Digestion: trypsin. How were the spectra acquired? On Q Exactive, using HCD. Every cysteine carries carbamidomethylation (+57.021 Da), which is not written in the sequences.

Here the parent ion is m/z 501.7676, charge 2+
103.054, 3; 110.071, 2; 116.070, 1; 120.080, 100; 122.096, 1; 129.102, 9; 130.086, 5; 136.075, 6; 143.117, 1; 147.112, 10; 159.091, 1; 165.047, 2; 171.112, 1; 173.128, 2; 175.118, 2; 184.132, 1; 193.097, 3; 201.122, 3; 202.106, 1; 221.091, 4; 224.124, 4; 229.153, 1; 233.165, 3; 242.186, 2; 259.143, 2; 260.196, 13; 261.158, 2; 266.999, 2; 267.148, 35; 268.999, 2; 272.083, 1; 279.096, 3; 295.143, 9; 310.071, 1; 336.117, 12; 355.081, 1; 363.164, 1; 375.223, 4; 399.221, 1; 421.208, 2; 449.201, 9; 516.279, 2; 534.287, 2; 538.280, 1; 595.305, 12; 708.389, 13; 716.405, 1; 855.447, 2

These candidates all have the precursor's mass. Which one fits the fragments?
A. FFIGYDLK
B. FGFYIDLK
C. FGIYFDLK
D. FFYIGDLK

A = FFIGYDLK. Totals of matched b and y ions: 8 for A, 4 for B, 4 for C and 6 for D.

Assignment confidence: 0.99
Marked peaks: 120.080 is imm(F); 129.102 is y(1)-H2O; 130.086 is y(1)-NH3; 136.075 is imm(Y); 143.117 is internal IG-CO; 147.112 is y(1); 171.112 is internal IG; 193.097 is internal GY-CO; 221.091 is internal GY; 233.165 is internal FI-CO; 242.186 is y(2)-H2O; 260.196 is y(2); 261.158 is internal FI; 267.148 is a(2); 279.096 is internal YD; 295.143 is b(2); 336.117 is internal GYD; 375.223 is y(3); 449.201 is internal IGYD; 538.280 is y(4); 595.305 is y(5); 708.389 is y(6); 855.447 is y(7)